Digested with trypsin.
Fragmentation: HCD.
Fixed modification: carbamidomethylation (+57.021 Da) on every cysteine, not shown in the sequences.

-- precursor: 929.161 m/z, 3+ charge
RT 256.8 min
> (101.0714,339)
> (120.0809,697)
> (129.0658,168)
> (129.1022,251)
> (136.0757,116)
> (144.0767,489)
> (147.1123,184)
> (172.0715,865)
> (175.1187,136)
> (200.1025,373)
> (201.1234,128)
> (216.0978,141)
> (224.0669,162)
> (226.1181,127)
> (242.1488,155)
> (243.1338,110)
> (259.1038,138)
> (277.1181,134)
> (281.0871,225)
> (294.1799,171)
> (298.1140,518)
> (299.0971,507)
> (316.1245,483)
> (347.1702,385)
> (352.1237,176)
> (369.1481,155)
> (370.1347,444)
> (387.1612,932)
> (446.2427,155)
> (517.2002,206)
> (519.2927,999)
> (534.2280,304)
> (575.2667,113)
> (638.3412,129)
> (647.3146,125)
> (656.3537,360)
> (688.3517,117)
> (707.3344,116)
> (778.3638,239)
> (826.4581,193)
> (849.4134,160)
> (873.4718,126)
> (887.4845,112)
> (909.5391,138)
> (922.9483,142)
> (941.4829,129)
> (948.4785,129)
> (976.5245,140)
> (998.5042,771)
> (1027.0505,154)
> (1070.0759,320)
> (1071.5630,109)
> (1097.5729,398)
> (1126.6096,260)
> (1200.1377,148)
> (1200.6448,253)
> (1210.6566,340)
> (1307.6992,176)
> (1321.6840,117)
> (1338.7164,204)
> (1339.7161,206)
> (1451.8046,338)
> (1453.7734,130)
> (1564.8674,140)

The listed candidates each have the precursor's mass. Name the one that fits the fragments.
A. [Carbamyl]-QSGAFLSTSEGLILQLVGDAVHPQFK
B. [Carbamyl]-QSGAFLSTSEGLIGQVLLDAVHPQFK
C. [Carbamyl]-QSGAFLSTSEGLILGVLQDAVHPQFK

A ([Carbamyl]-QSGAFLSTSEGLILQLVGDAVHPQFK). b and y ion matches: 22 for A, 18 for B and 19 for C.

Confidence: high, 99%
Matched peaks:
101.0714 → imm(Q)
120.0809 → imm(F)
129.0658 → GA internal
129.1022 → y1-H2O
144.0767 → a1
147.1123 → y1
172.0715 → b1
201.1234 → LS internal
216.0978 → SGA internal
226.1181 → PQ internal
242.1488 → LQ internal
259.1038 → b2
294.1799 → y2
298.1140 → b3-H2O
299.0971 → b3-NH3
316.1245 → b3
369.1481 → b4-H2O
370.1347 → b4-NH3
387.1612 → b4
517.2002 → b5-NH3
519.2927 → y4
534.2280 → b5
647.3146 → b6
656.3537 → y5
826.4581 → y7
941.4829 → y8
998.5042 → y9
1070.0759 → y20++
1097.5729 → y10
1126.6096 → y21++
1200.1377 → y22++
1200.6448 → y22++ isotope
1210.6566 → y11
1307.6992 → y25++
1321.6840 → y12-NH3
1338.7164 → y12
1339.7161 → y12 isotope
1451.8046 → y13
1564.8674 → y14